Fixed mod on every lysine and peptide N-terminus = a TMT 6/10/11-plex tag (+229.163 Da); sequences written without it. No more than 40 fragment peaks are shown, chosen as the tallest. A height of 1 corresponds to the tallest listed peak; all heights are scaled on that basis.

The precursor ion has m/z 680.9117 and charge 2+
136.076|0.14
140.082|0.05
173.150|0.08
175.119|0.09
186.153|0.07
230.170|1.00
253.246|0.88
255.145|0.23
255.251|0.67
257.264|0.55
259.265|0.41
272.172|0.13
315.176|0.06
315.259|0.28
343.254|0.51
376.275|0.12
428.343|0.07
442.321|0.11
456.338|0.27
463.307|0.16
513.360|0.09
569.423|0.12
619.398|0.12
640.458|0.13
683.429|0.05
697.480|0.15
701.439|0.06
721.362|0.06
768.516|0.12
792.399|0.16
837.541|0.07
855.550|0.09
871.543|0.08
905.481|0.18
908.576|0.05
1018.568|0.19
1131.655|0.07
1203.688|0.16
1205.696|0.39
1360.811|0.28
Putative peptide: LIIAGASAYPR
Confidence: 0.99
Mods: only the fixed ones
Calculated monoisotopic mass: 1359.8077 Da
Intensity explained: 51%
Backbone bonds with an ion: 9 of 10
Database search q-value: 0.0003
Protein: Serine hydroxymethyltransferase (KIW84_015154, A0A9D5H0J0)
Protein's organism: Pisum sativum
Peak identities:
230.170 whole tag
343.254 b1
1360.811 parent
315.259 a1
456.338 b2
255.145 y2-NH3
1018.568 y10
905.481 y9
792.399 y8
697.480 b5
136.076 Imm-Y
640.458 b4
272.172 y2
768.516 b6
569.423 b3
855.550 b7
175.119 y1
837.541 b7-H2O
428.343 a2
721.362 y7
908.576 b8-H2O

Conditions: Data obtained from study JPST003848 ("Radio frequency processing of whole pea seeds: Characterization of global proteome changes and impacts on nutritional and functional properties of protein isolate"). The sample was prepared from Lathyrus oleraceus subsp. oleraceus. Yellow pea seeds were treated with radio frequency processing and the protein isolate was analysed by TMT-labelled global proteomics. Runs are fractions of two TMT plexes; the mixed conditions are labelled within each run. Recorded for this sample: material: seed protein isolate. Protease for the digest: trypsin. Spectra were acquired on Q Exactive.